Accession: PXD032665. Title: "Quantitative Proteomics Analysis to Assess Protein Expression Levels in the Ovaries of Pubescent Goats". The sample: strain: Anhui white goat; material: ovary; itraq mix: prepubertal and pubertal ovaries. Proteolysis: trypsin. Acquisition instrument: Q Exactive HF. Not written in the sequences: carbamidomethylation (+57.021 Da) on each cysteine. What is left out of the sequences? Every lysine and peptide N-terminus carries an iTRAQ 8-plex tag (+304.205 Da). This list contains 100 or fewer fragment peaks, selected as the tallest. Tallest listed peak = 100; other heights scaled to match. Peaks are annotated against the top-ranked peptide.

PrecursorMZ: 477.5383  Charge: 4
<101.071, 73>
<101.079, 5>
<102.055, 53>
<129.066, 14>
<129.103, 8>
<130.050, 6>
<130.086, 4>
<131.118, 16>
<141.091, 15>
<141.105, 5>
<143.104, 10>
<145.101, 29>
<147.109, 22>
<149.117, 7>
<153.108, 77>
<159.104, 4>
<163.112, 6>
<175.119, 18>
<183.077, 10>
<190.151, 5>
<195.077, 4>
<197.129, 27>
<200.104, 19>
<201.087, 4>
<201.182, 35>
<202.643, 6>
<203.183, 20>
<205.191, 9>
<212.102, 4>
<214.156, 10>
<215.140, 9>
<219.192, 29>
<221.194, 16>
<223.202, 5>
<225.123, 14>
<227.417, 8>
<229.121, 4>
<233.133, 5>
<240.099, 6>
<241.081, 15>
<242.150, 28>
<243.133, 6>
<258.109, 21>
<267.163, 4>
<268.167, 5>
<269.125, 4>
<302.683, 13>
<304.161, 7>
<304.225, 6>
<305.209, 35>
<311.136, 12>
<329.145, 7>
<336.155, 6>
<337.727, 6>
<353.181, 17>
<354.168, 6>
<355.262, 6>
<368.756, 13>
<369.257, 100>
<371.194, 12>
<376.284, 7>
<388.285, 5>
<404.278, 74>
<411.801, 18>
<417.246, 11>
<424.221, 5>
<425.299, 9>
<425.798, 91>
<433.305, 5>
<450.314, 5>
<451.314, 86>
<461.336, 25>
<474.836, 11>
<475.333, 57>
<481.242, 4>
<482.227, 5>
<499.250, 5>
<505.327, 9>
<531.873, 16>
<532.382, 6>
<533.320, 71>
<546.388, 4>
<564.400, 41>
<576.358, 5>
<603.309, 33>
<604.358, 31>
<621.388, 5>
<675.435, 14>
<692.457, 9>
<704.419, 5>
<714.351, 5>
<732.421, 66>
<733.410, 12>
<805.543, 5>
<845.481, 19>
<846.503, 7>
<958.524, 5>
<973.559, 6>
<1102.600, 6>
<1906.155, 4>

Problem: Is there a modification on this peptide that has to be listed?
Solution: No modification to report.

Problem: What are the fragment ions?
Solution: 101.071 [Q immonium], 102.055 [E immonium], 305.209 [whole tag], 311.136 [internal EAQ-H2O], 329.145 [internal EAQ], 353.181 [internal LQE-H2O], 371.194 [internal LQE], 376.284 [a1], 404.278 [b1], 433.305 [y1-H2O], 451.314 [y1], 499.250 [internal QLQE], 505.327 [a2], 533.320 [b2], 546.388 [y2-H2O], 564.400 [y2], 576.358 [a3], 604.358 [b3], 675.435 [y3-NH3], 692.457 [y3], 704.419 [a4], 732.421 [b4], 805.543 [y4], 973.559 [b6], 1102.600 [b7]

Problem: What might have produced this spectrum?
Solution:
* VEAQLQELQLK 99%

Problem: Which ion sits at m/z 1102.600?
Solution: The ion b7 gives the peak at m/z 1102.600; it corresponds to the first 7 residues (VEAQLQE), charge 1+.

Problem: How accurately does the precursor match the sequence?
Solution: Error in ppm: -5.6 (calculated m/z 477.5410).

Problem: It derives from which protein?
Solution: Myosin-9 (A0A8C2N6Z5), residues 1337 to 1347; the same sequence is also encoded elsewhere (other genes: 5).